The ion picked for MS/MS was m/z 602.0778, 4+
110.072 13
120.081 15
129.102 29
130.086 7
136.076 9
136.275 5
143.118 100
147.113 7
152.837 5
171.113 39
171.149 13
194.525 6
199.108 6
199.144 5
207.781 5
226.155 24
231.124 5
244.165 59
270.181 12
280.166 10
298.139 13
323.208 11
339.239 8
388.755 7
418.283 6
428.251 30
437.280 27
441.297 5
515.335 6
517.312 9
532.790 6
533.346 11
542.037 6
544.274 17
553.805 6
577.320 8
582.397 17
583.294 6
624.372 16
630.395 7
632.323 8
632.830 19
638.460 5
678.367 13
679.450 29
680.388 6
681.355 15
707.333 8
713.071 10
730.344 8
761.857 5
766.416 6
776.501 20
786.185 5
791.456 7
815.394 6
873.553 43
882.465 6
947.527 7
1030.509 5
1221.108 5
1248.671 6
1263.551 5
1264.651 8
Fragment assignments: none made
Best candidate: unidentified
Measured neutral mass: 2404.282 Da

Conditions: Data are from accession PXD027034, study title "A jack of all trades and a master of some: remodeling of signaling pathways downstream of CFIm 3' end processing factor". Species sampled: Homo sapiens. The peptides were measured on Q Exactive HF.